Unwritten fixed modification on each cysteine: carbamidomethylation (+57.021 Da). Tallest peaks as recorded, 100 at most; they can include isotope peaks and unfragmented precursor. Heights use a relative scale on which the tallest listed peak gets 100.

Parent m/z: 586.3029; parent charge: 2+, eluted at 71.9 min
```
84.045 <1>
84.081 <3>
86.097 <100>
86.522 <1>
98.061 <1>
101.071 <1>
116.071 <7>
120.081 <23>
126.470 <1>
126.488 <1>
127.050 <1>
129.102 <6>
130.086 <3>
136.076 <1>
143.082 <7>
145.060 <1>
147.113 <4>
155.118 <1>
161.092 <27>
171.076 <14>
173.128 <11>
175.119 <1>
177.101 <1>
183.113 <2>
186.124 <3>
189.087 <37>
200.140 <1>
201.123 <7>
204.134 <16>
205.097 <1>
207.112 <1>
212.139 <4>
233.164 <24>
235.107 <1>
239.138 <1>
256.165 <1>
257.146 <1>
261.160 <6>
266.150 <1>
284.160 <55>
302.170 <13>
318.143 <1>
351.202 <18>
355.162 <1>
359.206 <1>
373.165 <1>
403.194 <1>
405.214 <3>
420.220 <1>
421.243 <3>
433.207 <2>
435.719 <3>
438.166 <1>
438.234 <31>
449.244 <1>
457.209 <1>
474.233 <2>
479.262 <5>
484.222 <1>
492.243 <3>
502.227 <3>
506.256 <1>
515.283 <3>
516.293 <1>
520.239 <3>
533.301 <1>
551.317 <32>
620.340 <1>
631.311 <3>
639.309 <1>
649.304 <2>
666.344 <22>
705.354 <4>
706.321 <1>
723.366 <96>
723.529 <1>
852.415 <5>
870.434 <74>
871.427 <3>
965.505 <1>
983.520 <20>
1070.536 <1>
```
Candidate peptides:
* TSLFGN[+0.9840]LSFGK: high
Elemental formula: C54H82N12O17; Monoisotopic mass: 1170.5921 Da; Precursor mass error: -0.7 ppm; Matched intensity: 90%; Source protein: PH domain-containing protein (SMACR_00211, A0A8S9A1B3); Location: 339-349; Taxon: Sordaria macrospora; Precursor neutral mass: 1170.591 Da
Peak labels: 84.081 [Imm-K-NH3], 86.097 [Imm-L/I], 120.081 [Imm-F], 129.102 [y1-H2O], 130.086 [y1-NH3], 147.113 [y1], 161.092 [a2], 171.076 [b2-H2O], 173.128 [int SL-CO], 177.101 [int FG-CO], 183.113 [int SL-H2O], 186.124 [y2-H2O], 189.087 [b2], 201.123 [int SL], 204.134 [y2], 205.097 [int FG], 207.112 [int SF-CO], 233.164 [int LF-CO], 235.107 [int SF], 261.160 [int LF], 284.160 [b3-H2O], 302.170 [b3], 351.202 [y3], 405.214 [int SLFG], 420.220 [y4-H2O], 433.207 [int LFGN[+0.9840]], 435.719 [y8++], 438.234 [y4], 506.256 [b5], 551.317 [y5], 666.344 [y6], 705.354 [y7-H2O], 723.366 [y7], 852.415 [y8-H2O], 870.434 [y8], 965.505 [y9-H2O], 983.520 [y9]

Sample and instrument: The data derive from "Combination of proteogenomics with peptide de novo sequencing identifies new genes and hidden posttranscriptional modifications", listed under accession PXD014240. The origin of the sample is Sordaria macrospora. Sample conditions: strain: R19027 (wild type); genotype: wild type; genome: PRJNA391581; material: mycelium; time: 7 days; medium: BMM liquid medium; method: trypsin digestion, pH 8. Peptides were produced with trypsin as the protease.